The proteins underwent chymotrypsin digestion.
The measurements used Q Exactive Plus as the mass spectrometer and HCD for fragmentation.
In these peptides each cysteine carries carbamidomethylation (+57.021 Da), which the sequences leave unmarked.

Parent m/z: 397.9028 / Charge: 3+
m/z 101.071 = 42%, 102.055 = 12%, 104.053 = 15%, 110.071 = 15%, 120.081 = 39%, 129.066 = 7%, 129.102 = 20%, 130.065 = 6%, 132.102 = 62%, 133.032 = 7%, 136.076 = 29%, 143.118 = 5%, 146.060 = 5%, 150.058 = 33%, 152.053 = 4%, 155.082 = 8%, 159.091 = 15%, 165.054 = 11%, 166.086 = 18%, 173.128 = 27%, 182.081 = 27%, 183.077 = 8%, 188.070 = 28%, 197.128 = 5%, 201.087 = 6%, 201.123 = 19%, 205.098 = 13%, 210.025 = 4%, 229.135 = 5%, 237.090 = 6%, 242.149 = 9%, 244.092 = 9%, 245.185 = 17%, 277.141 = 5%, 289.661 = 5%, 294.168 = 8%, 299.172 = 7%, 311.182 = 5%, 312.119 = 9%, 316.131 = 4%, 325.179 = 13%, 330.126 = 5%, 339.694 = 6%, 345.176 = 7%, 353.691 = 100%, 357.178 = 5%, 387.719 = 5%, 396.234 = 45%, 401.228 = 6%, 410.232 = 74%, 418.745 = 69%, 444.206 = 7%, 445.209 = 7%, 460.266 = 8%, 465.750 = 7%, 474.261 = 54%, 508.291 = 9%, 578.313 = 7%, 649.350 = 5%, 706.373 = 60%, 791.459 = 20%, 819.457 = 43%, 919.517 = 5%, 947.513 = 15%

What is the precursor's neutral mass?
1190.687 Da, from (m/z − 1.00728) × 3.

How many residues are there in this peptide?
11 residues.

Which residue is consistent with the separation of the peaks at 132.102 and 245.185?
The residue matching the gap of 113.083 is leucine or isoleucine (L/I), residue mass 113.084.

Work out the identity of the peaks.
mz,ion
353.691,b7++
410.232,b8++
132.102,y1+
706.373,b7+
474.261,b9++
819.457,b8+
101.071,Imm-Q
791.459,a8+
245.185,y2+
110.071,Imm-H
947.513,b9+
325.179,b6++
242.149,internal-LQ
294.168,b2+
465.750,b9-NH3++
578.313,b5+
129.066,internal-AG
345.176,b7-NH3++
299.172,internal-GLQ
401.228,b8-H2O++
919.517,a9+
649.350,b6+
277.141,b2-NH3+
289.661,b5++

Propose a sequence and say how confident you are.
HRVGQAGLQLL (confidence 99%)

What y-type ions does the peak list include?
y1 and y2.

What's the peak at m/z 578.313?
mz=578.313; ion=b5+; description=the first 5 residues (HRVGQ), charge 1+